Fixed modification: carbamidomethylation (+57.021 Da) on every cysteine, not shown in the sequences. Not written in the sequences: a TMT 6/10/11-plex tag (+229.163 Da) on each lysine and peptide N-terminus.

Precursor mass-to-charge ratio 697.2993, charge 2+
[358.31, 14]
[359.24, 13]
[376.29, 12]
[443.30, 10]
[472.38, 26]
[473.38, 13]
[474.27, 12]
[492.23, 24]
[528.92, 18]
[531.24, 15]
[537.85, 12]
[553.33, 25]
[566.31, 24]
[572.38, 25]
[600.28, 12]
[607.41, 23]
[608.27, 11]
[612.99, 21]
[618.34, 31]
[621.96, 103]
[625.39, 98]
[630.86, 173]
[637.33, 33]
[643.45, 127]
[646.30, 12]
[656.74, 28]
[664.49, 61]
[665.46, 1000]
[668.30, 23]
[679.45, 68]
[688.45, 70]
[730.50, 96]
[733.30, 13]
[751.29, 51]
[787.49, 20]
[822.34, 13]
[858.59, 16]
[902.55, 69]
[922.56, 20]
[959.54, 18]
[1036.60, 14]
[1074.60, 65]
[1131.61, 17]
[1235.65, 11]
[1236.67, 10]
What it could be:
  VNEASGDGDGED	99%
Mods: only the fixed ones
Calculated monoisotopic mass: 1392.5844 Da
Matched intensity: 28%
Bond coverage: 8 of 11
Source protein: m7GpppX diphosphatase (DCPS, Q96C86)
Organism: Homo sapiens
Observed mass: 1392.584 Da
Assigned peaks:
492.23,y5
572.38,b3
607.41,y6
608.27,y6 iso1
625.39,b4-H2O
643.45,b4
688.45,precursor-H2O 2+
730.50,b5
751.29,y8
787.49,b6
902.55,b7
959.54,b8
1074.60,b9
1131.61,b10

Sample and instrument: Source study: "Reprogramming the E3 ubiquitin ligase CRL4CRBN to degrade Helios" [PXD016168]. Sampled organism(s): Homo sapiens. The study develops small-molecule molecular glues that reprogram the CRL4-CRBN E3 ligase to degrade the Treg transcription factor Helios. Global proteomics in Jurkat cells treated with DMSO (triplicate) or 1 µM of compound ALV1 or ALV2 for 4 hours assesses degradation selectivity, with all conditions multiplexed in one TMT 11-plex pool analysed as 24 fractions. Proteolysis was carried out with trypsin. Tandem mass spectra were obtained on Orbitrap Fusion Lumos by means of CID fragmentation. MS2 resolution: low (0.5 m/z tolerance).